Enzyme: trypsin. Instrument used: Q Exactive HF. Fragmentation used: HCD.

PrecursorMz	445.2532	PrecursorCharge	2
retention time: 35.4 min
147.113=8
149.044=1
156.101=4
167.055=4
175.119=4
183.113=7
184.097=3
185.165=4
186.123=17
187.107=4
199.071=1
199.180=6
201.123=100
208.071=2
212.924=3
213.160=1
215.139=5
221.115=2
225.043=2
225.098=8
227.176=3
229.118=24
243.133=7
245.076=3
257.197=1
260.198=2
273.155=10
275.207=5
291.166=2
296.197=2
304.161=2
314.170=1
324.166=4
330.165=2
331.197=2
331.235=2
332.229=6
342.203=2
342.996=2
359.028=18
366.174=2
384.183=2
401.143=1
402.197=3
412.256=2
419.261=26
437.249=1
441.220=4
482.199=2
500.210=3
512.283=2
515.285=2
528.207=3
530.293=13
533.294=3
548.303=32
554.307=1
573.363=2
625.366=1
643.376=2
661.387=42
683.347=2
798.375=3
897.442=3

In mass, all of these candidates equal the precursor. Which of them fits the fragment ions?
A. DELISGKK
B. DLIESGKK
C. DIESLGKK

Option B, DLIESGKK. Tally of matched b and y ions: 5 for A, 9 for B and 6 for C.

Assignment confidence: 99%
Fragment assignments:
147.113	y1
275.207	y2
332.229	y3
419.261	y4
548.303	y5
661.387	y6
331.197	y6^2+
229.118	b2
342.203	b3
257.197	y2-18
530.293	y5-18
643.376	y6-18
201.123	a2
186.123	GK internal
199.180	LI-28 internal
215.139	IE-28 internal
227.176	LI internal
243.133	IE internal
273.155	SGK internal
330.165	IES internal
402.197	ESGK internal